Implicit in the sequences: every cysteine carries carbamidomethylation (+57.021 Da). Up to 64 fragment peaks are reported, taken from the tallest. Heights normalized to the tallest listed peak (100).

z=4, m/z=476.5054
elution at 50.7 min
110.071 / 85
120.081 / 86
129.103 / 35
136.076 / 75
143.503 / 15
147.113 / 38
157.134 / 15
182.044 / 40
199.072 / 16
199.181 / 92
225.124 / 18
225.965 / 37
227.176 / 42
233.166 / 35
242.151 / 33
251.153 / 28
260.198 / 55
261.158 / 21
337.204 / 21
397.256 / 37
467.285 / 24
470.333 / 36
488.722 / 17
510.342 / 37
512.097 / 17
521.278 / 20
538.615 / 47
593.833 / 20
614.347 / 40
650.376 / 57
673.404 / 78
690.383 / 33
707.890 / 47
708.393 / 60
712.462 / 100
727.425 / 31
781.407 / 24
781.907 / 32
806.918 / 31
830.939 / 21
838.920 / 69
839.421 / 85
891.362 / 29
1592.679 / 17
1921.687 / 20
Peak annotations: y1+ +K 147.11 | y2+ +L 260.20 | y3+ +H 397.26 | y4+ +I 510.34 | y5+ +Y 673.40 | y5++ 337.20 | y9++ 593.83 | y10++ +I 650.38 | y11++ +D 707.89 | y12++ +M[+15.9949] 781.41 | y12+++ 521.28 | y13++ +D 838.92 | b2+ +IL 227.18 | y1-H2O+ 129.10 | y13-CH4SO++ 806.92 | a2+ 199.18 | int IH 251.15 | H immonium 110.07 | Y immonium 136.08 | y11++ isotope 708.39 | y12++ isotope 781.91 | y13++ isotope 839.42
Peptide candidates:
1) ILDM[+15.9949]DIRDEIYIHLK [high]
Mass error: +0.2 ppm
Share of listed intensity explained: 59%
Cleavages seen: 10 of 14
Neutral mass: 1901.992 Da

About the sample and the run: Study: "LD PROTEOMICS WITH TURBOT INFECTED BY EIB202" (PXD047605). Species of origin: Scophthalmus maximus. Sample details: material: liver lipid droplets; time: 48 hours post-injection; treatment: PBS injection (control). For digestion, trypsin was used. MS/MS on Q Exactive HF, fragmentation by HCD.